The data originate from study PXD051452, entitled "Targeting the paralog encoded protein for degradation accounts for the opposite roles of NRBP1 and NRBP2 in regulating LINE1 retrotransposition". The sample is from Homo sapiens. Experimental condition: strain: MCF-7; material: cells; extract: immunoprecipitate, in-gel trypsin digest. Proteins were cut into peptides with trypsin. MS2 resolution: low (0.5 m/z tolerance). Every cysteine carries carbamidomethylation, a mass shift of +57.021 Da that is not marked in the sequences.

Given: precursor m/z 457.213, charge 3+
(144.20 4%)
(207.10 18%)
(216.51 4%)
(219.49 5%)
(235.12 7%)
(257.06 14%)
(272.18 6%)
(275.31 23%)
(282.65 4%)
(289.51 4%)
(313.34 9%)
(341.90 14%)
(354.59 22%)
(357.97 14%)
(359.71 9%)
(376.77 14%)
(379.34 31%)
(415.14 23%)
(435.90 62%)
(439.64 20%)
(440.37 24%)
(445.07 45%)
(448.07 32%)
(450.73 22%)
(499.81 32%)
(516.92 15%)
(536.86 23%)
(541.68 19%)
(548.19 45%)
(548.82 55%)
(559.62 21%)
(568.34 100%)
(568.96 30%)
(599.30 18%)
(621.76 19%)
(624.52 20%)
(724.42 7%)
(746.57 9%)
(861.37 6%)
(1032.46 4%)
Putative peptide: SFHNLM[Oxidation]M[Oxidation]SDKK (99%)
Modifications: oxidation on M6 and oxidation on M7
Theoretical neutral mass: 1368.6166 Da
Share of listed intensity explained: 38%
Backbone bonds with an ion: 5 of 10
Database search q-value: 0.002
Taxon: Homo sapiens
Interpreted peaks:
275.31: y2
624.52: y5
499.81: y8++
568.34: y9++
379.34: y9+++
235.12: b2
599.30: b5
746.57: b6
548.19: b9++
559.62: y9-H2O++
207.10: a2